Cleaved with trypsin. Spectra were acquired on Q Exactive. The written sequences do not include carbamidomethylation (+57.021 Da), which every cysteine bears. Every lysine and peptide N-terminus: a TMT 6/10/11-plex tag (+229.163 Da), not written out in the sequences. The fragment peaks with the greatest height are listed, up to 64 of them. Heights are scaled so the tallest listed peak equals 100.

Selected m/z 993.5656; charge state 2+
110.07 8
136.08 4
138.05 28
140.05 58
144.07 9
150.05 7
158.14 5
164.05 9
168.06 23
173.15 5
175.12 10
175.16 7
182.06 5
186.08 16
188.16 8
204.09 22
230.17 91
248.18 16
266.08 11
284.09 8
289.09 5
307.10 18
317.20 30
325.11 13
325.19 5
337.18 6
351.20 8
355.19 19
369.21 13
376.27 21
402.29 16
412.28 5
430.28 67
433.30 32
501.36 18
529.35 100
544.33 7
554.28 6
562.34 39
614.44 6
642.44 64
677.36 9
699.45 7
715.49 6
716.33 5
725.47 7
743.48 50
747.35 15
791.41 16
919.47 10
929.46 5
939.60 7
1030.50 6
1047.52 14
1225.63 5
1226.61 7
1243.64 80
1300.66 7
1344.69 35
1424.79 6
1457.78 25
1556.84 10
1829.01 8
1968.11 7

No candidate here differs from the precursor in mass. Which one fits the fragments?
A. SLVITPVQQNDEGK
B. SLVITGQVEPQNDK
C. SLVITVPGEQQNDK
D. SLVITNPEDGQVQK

A (SLVITPVQQNDEGK). Matched ions (b and y): 18 for A, 10 for B, 12 for C and 10 for D.

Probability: 0.99
Ion assignments: 230.17 = tag ion | 317.20 = b(1) | 325.19 = internal PVQ | 376.27 = y(1) | 402.29 = a(2) | 412.28 = b(2)-H2O | 430.28 = b(2) | 433.30 = y(2) | 501.36 = a(3) | 529.35 = b(3) | 544.33 = y(3)-H2O | 562.34 = y(3) | 614.44 = a(4) | 642.44 = b(4) | 677.36 = y(4) | 715.49 = a(5) | 725.47 = b(5)-H2O | 743.48 = b(5) | 791.41 = y(5) | 919.47 = y(6) | 939.60 = b(7) | 1030.50 = y(7)-NH3 | 1047.52 = y(7) | 1225.63 = y(9)-H2O | 1226.61 = y(9)-NH3 | 1243.64 = y(9) | 1344.69 = y(10) | 1424.79 = b(11) | 1457.78 = y(11) | 1556.84 = y(12)